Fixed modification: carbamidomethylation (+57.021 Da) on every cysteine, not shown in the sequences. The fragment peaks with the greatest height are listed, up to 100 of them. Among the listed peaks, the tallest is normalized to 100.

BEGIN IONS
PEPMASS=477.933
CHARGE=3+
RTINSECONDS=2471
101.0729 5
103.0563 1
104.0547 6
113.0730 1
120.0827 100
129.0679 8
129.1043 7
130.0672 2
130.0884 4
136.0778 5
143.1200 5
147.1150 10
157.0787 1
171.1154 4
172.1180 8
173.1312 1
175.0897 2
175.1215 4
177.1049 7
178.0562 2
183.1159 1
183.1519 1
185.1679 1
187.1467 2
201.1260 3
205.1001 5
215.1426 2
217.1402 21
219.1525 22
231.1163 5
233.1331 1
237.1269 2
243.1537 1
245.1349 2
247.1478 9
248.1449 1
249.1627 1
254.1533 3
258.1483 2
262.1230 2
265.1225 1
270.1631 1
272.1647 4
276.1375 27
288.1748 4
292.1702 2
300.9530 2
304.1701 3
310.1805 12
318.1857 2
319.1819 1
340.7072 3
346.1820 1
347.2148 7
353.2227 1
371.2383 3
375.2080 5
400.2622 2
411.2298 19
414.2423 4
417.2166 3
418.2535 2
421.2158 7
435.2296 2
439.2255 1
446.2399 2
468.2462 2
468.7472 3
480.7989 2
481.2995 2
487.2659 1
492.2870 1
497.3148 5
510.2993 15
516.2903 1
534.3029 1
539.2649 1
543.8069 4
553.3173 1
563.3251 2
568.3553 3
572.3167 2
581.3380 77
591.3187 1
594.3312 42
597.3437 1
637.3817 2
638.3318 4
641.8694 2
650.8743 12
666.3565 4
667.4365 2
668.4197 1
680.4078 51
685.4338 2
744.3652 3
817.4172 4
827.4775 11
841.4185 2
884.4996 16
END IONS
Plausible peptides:
1) MITIRPESISER - 0.99
PTMs: none; Calculated monoisotopic mass: 1430.7551 Da; Share of listed intensity explained: 15%; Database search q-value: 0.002
Peak labels: 594.3312 = y10++; 217.1402 = a2+; 650.8743 = y11++; 104.0547 = immonium M; 175.1215 = y1+; 543.8069 = y9++; 817.4172 = y7+; 245.1349 = b2+; 641.8694 = y11-H2O++; 318.1857 = a3+; 591.3187 = y5+; 487.2659 = y8++; 346.1820 = b3+
Looks chimeric with: AGFVAVTYK, 2+, precursor 478.27. Ions: 129.0679 = b2+; 147.1150 = y1+; 276.1375 = b3+; 310.1805 = y2+; 375.2080 = b4+; 411.2298 = y3+; 510.2993 = y4+; 581.3380 = y5+; 680.4078 = y6+; 827.4775 = y7+; 884.4996 = y8+

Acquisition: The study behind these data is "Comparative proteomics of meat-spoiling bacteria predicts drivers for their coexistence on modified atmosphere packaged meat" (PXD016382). Sample conditions: material: bacterial cells; medium: meat simulation medium; time: exponential growth phase. The proteins underwent trypsin digestion. The mass spectrometer used was Q Exactive HF-X, with HCD as the fragmentation method.